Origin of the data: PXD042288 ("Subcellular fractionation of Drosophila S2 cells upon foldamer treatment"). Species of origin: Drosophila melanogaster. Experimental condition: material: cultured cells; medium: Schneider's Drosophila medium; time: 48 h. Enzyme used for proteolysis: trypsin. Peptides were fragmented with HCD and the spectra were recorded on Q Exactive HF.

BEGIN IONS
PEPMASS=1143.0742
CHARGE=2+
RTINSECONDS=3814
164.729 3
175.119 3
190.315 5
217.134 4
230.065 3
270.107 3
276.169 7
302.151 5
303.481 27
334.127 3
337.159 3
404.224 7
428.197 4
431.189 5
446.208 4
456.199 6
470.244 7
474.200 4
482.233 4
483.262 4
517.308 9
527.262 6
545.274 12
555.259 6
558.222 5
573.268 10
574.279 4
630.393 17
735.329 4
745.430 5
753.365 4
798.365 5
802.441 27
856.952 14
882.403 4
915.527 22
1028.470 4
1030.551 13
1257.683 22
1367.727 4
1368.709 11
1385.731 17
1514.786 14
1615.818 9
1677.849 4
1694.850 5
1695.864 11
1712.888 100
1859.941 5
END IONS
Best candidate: VGDGPFPTEQLNDIGDLLQTR
Confidence: secure, 99%
Theoretical neutral mass: 2284.1335 Da
Mass error: +0.1 ppm
Bonds covered: 15 of 20
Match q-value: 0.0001
Order not shown by the fragments: V1-P5, L11-N12
Annotation:
175.119 → y1
270.107 → internal DGP
276.169 → y2
302.151 → internal GPF
404.224 → y3
517.308 → y4
545.274 → a6
555.259 → b6-H2O
573.268 → b6
630.393 → y5
745.430 → y6
753.365 → b8-H2O
802.441 → y7
856.952 → y15++
882.403 → b9-H2O
915.527 → y8
1028.470 → b10
1030.551 → y9
1257.683 → y11
1367.727 → y12-H2O
1368.709 → y12-NH3
1385.731 → y12
1514.786 → y13
1615.818 → y14
1694.850 → y15-H2O
1695.864 → y15-NH3
1712.888 → y15
1859.941 → y16